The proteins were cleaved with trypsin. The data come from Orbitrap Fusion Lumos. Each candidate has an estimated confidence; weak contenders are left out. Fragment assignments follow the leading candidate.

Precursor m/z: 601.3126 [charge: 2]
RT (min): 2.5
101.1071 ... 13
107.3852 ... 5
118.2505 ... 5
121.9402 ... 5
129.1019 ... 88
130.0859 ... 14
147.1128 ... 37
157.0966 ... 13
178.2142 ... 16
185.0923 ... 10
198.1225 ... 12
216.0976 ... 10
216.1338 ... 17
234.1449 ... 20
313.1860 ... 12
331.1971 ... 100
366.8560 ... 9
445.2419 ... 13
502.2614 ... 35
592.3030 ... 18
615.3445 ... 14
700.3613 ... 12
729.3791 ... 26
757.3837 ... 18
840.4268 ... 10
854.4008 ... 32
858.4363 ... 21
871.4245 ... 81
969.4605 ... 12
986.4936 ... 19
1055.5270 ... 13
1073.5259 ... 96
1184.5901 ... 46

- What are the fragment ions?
  147.1128 = y1 +K; 234.1449 = y2 +S; 331.1971 = y3 +P; 445.2419 = y4 +N; 502.2614 = y5 +G; 615.3445 = y6 +L; 729.3791 = y7 +N; 858.4363 = y8 +E; 986.4936 = y9 +Q; 1073.5259 = y10 +S; 216.1338 = b2 +KS; 700.3613 = b6; 757.3837 = b7 +G; 871.4245 = b8 +N; 1055.5270 = b10 +PS; 129.1019 = y1-H2O; 130.0859 = y1-NH3; 313.1860 = y3-H2O; 840.4268 = y8-H2O; 969.4605 = y9-NH3; 198.1225 = b2-H2O; 854.4008 = b8-NH3; 101.1071 = a1; 592.3030 = p-H2O 2+; 157.0966 = PS-CO internal; 185.0923 = PS internal; 216.0976 = SQ internal

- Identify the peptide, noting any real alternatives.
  {"KSQENLGNPSK": "99%"}

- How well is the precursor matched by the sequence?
  The error is +0.7 ppm relative to the theoretical m/z of 601.3122.

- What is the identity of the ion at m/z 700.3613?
  The signal at m/z 700.3613 is annotated b6: the first 6 residues (KSQENL), charge 1+.